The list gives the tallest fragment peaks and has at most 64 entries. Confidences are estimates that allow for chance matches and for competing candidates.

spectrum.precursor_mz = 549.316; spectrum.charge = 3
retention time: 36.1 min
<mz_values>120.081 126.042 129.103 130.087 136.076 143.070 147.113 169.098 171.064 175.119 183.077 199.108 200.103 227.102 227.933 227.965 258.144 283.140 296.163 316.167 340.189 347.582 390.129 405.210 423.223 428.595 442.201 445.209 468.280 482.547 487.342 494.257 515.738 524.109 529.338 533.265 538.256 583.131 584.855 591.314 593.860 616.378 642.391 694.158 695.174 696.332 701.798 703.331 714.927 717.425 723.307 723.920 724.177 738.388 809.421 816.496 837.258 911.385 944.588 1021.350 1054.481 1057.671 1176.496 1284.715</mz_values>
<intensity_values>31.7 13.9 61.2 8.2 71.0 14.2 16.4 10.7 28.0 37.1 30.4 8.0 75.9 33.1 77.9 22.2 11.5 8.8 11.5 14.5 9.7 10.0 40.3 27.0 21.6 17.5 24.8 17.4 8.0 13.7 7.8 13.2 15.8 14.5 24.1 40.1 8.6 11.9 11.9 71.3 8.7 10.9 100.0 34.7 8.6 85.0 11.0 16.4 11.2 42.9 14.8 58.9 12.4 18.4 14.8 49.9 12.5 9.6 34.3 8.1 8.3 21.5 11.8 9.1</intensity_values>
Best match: AQYPELKVTELAKR (very strong)
Elemental formula: C74H124N20O22
Share of listed intensity explained: 38%
Bonds covered: 9 of 13
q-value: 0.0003
Order taken from the database: A1-Q2, E10-K13
Explained peaks:
136.076 → immonium Y
175.119 → y1
183.077 → b2-NH3
200.103 → b2
340.189 → internal-PEL
428.595 → y11+++
468.280 → internal-PELK
529.338 → y9++
584.855 → y10-H2O++
593.860 → y10++
616.378 → y5
642.391 → y11++
717.425 → y6
723.920 → y12++
816.496 → y7
944.588 → y8
1057.671 → y9

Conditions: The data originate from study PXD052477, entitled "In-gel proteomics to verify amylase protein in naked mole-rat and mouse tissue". The study's record names Mus musculus and Heterocephalus glaber. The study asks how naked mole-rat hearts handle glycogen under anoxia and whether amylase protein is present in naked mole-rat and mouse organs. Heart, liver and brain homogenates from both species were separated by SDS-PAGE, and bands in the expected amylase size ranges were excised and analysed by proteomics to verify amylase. The sample: extract: in-gel tryptic digest. Protease used: trypsin. MS/MS on Orbitrap Exploris 480, fragmentation by HCD.